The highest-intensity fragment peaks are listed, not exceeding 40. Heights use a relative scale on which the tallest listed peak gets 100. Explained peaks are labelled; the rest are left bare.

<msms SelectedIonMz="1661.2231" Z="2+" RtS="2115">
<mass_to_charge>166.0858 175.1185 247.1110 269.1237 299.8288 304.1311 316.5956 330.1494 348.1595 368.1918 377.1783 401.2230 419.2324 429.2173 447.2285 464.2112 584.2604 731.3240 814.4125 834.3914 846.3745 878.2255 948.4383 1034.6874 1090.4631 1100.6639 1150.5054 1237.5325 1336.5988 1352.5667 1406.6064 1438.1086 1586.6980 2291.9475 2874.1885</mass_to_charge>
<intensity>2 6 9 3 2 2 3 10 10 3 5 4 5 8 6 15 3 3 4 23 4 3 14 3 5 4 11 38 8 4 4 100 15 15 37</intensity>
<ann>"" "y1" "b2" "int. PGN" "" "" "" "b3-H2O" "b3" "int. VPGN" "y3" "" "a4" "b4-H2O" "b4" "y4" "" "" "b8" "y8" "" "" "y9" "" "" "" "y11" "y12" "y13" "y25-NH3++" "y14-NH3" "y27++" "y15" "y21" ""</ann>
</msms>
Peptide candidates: {"VM[Oxidation]TVPGNVSEFDEDQAYSVSSDNPSSVSSDR": 0.90}
Formula: C136H209N37O58S; Calculated mass: 3320.4263 Da; Precursor error: +1.6 ppm; Explained intensity: 80%; Organism: Arabidopsis thaliana; Neutral mass: 3320.432 Da; Order not fixed by the main ion series: V1-M2, P5-V8, S9-E10, F11-A16, Y17-S18, S21-D22, P24-V27, S29-D30

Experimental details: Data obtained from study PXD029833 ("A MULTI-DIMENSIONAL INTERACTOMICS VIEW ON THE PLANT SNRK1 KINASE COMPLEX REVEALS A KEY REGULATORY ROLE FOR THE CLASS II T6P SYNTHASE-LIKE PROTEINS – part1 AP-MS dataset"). The sample was prepared from Arabidopsis thaliana. The protein sample was treated with trypsin for digestion.